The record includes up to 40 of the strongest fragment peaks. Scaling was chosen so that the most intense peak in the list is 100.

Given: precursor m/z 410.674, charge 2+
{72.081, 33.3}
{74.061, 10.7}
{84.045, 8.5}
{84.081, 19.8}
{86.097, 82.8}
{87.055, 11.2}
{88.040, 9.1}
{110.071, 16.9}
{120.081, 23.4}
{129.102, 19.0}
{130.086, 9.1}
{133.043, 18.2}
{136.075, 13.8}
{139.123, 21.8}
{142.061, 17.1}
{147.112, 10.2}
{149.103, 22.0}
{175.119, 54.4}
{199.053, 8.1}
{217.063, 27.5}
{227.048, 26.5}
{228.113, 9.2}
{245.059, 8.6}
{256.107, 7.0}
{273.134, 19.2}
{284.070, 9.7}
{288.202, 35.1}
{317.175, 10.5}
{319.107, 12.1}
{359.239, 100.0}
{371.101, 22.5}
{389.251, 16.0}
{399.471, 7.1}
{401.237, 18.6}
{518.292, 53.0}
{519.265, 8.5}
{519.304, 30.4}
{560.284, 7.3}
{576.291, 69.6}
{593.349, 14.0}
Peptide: C(+39.99)TGC(+57.02)ALR
How sure: 75%
Observed mass: 819.333 Da
Fragment matches:
359.239,y3
86.097,Imm-L/I
576.291,y5
175.119,y1
288.202,y2
217.063,a2
227.048,b2-18
133.043,Imm-C(cam)
319.107,int TGC(+57.02)
74.061,Imm-T
284.070,b3-18
245.059,b2
519.265,y4

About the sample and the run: The specimen is from Schistosoma mansoni. Recorded for this sample: material: esophageal fragment of adult worm; time: adult, 45 days after mouse infection. The enzyme used for digestion was trypsin. These spectra were measured on Q Exactive HF.